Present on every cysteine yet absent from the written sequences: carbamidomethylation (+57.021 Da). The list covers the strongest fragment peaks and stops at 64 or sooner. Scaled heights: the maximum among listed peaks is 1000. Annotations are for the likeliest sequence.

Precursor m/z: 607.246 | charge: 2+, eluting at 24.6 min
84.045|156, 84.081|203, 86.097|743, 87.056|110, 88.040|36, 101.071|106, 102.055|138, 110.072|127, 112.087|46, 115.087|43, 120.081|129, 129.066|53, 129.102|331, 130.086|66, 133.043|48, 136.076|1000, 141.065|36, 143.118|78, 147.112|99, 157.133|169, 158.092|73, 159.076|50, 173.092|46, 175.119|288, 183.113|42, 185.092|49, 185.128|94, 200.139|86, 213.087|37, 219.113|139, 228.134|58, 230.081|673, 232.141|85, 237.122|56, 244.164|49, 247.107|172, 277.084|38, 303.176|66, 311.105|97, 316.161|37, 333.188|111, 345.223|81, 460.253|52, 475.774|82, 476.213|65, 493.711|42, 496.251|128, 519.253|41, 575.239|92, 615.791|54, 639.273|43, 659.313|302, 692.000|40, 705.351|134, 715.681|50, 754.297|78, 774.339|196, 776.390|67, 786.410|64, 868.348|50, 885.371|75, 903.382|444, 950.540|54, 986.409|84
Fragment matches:
- 175.119: y_1
- 232.141: y_2
- 333.188: y_3
- 496.251: y_4
- 659.313: y_5
- 774.339: y_6
- 903.382: y_7
- 311.105: b_2
- 158.092: y_1-NH3
- 316.161: y_3-NH3
- 885.371: y_7-H2O
- 247.107: b_2-CH4SO
- 84.045: imm(E-H2O)
- 88.040: imm(D)
- 102.055: imm(E)
- 112.087: imm(R-NH3)
- 136.076: imm(Y)
Putative peptide: YM(+15.99)EDYYTGR (99%)
PTMs: oxidation on M2; Formula: C53H72N12O19S; Calculated monoisotopic mass: 1212.4757 Da; Matched intensity: 40%; From protein: Calcineurin-like phosphoesterase domain-containing protein (PTTT1_LOCUS41649, A0A8J9SC46); Protein positions: 54-62; Taxon: Phaeodactylum tricornutum; Stretches of unproven order: Y1-M2

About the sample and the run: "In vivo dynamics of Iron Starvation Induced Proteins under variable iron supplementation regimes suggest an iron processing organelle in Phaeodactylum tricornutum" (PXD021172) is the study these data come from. This one is from Phaeodactylum tricornutum. The sample: material: cells. Proteins were cut into peptides with trypsin. The experiment used Q Exactive Plus as its mass spectrometer.